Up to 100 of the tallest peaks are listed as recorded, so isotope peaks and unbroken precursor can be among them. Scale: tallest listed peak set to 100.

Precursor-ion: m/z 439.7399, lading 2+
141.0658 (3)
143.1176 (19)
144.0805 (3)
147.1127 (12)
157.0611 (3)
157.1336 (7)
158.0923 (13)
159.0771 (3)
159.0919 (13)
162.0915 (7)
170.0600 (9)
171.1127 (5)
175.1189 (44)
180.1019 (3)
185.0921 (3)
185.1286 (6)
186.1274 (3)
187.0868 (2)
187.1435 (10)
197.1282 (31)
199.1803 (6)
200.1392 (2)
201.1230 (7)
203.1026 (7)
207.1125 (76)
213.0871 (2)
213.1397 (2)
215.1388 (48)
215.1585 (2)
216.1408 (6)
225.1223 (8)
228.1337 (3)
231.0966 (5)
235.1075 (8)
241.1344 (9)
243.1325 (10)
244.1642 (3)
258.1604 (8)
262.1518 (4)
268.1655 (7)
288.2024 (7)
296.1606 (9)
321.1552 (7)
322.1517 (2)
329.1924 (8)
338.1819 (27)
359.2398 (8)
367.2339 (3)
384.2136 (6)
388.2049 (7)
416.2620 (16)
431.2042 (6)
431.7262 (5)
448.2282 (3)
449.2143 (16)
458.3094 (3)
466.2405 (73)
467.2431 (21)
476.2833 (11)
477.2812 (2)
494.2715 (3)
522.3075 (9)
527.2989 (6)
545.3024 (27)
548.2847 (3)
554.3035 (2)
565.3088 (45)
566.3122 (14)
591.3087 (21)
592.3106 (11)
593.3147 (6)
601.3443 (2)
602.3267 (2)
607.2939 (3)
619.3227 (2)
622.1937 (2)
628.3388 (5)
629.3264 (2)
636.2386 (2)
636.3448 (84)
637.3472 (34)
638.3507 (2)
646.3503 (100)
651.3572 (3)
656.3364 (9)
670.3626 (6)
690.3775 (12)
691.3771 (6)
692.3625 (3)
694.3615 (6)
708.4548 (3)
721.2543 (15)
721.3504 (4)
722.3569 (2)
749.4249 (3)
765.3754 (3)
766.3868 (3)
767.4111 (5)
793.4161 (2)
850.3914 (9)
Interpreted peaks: 636.3448 [y5]; 466.2405 [y3]; 215.1388 [a2]; 565.3088 [y4]; 175.1189 [y1]; 637.3472 [y5 isotope]; 338.1819 [y2]; 467.2431 [y3 isotope]; 449.2143 [y3-NH3]; 566.3122 [y4 isotope]; 158.0923 [y1-NH3]; 243.1325 [b2]; 296.1606 [b3-H2O]; 225.1223 [b2-H2O]; 321.1552 [y2-NH3]; 216.1408 [a2 isotope]; 749.4249 [y6]; 548.2847 [y4-NH3]; 448.2282 [y3-H2O]; 638.3507 [y5 2nd isotope]; 619.3227 [y5-NH3]
What it could be:
- ELAVQYR	99%
Mods: none
Chemical formula: C39H63N11O12
Error: -0.6 ppm
Share of listed intensity explained: 41%
Bonds covered: 6 of 6
Residues the ladder does not order: none

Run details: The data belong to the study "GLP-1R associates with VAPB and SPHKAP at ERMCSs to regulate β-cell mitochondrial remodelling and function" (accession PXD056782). The material is from Rattus norvegicus. Conditions of this sample: material: beta cell line (insulinoma cells); extract: anti-FLAG co-immunoprecipitate, on-bead tryptic digest. The peptides result from digestion with trypsin. Spectra from Q Exactive, fragmentation method HCD.